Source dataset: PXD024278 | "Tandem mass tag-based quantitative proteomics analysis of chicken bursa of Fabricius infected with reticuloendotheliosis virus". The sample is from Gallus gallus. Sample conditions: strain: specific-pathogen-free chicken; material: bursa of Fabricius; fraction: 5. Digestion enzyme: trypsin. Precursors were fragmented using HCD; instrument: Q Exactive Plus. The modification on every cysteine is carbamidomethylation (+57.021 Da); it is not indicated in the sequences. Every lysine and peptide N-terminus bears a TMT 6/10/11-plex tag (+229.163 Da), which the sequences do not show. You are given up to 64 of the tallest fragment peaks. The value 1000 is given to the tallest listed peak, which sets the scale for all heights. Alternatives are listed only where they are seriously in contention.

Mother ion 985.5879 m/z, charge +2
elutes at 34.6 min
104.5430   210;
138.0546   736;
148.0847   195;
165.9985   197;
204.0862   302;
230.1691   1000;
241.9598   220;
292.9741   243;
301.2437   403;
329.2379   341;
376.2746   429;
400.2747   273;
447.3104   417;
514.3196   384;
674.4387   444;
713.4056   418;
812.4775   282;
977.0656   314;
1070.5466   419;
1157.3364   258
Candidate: VANQAVEEILNIAK [almost certain, 99%]
PTMs: only the fixed ones | Elemental formula: C82[13C]8H154N20[15N]2O26 | Theoretical neutral mass: 1969.1614 Da | Error: -0.1 ppm | Explained intensity: 63% | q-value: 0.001 | Measured neutral mass: 1969.161 Da | Order taken from the database: Q4-A5, E7-L10, N11-I12
Matched peaks: intact tag = 230.17, y4 = 674.44, y1 = 376.27, b5 = 713.41, y2 = 447.31, a1 = 301.24, b3 = 514.32, b1 = 329.24, precursor-NH3++ = 977.07, b6 = 812.48, b2 = 400.27